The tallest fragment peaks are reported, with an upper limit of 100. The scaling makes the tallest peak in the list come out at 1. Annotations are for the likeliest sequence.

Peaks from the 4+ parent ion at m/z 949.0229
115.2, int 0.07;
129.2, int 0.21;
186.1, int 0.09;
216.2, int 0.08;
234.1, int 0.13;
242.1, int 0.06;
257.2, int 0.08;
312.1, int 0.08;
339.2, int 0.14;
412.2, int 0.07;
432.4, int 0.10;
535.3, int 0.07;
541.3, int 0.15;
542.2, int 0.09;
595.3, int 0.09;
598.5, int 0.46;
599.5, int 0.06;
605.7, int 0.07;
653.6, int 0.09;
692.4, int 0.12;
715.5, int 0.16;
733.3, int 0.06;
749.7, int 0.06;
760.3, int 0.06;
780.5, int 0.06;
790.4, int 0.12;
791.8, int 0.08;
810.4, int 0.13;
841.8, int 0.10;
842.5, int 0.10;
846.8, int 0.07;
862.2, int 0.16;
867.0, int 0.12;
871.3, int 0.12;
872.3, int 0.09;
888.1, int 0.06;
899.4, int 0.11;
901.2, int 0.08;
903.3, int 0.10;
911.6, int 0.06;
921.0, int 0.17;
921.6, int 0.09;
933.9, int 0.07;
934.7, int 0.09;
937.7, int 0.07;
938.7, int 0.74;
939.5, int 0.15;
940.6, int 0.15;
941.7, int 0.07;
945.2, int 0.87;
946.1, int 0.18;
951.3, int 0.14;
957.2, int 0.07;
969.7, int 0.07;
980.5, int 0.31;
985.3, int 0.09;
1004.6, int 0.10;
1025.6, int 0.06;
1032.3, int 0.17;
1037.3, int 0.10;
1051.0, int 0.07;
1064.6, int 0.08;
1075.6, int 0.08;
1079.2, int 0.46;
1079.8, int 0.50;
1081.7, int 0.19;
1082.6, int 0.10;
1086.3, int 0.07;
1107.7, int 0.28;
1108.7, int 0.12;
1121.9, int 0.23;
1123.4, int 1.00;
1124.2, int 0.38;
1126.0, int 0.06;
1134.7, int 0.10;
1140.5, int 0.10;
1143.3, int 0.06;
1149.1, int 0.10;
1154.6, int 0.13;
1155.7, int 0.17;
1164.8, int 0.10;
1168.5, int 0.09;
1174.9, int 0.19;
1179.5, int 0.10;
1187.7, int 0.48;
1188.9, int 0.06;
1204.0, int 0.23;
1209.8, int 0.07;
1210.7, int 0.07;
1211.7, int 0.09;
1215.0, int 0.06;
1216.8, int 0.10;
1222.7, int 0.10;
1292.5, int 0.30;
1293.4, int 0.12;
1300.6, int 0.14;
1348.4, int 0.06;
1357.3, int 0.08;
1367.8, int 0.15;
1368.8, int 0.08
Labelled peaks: 115.2 b1 | 186.1 b2 | 234.1 y2 | 312.1 b4-H2O | 432.4 y4 | 541.3 b6-H2O or y10^2+ | 598.5 y11^2+ | 790.4 y15^2+ | 867.0 b17^2+ or b26^3+ | 871.3 y8 | 1064.6 y10-NH3 or b11-H2O | 1079.2 y31^3+ | 1081.7 y10 | 1107.7 b22^2+ | 1123.4 y22^2+ | 1292.5 y25^2+ | 1367.8 y13 | 1368.8 y13 13C
Candidate: [Carbamyl]-AASGTKPNALQQPLKPSPELAAIVGDNPLPRGEVVSK
Assignment confidence: 80%
Observed mass: 3792.062 Da

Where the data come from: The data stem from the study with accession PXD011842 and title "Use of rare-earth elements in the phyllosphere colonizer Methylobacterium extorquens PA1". The sample was obtained from Methylorubrum extorquens PA1. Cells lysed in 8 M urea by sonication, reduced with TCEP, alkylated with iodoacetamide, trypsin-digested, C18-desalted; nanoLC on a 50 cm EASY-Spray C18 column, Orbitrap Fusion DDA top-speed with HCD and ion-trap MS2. The sample: strain: PA1; material: bacterial cells. Digestion: trypsin. Instrument = Orbitrap Fusion; fragmentation = HCD. MS2 resolution: low (0.5 m/z tolerance).